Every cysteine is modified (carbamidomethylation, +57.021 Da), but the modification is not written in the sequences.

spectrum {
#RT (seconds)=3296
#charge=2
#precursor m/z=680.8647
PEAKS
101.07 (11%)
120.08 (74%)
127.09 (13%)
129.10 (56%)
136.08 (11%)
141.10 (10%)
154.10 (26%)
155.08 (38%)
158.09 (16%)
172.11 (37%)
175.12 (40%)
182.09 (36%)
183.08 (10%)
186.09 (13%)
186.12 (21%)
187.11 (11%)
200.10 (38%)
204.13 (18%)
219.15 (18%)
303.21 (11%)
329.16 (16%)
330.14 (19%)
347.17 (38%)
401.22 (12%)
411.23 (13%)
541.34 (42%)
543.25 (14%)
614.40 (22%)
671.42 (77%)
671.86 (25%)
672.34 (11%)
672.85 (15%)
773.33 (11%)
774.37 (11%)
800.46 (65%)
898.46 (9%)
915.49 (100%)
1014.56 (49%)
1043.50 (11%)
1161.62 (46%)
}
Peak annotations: 915.49 = y_8; 671.42 = y_6; 120.08 = imm F; 800.46 = y_7; 1014.56 = y_9; 1161.62 = y_10; 175.12 = y_1; 200.10 = b_2; 347.17 = b_3; 155.08 = internal GP; 172.11 = a_2; 182.09 = b_2-H2O; 671.86 = precursor-H2O++; 614.40 = y_5; 330.14 = b_3-NH3; 158.09 = y_1-NH3; 329.16 = b_3-H2O; 543.25 = b_5-H2O; 127.09 = internal GP-CO; 101.07 = a_1; 303.21 = y_2; 183.08 = b_2-NH3; 898.46 = y_8-NH3
Peptide matches:
  QAFVDEGPTLKR (prob. 99%)
Modifications: none
Molecular formula: C60H97N17O19
Monoisotopic mass: 1359.7147 Da
Intensity explained: 72%
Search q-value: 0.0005
Protein: Large ribosomal subunit protein uL22 (rplV, P42060)
Position in protein: 73-84

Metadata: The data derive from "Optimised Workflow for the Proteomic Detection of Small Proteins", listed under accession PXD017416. Sample species: Bacillus subtilis subsp. subtilis str. 168. Sample conditions: strain: 168 trp+; material: cells (intracellular proteins); extract: Lys-C digest; method: Q Exactive, HCD. Fragmentation type: HCD.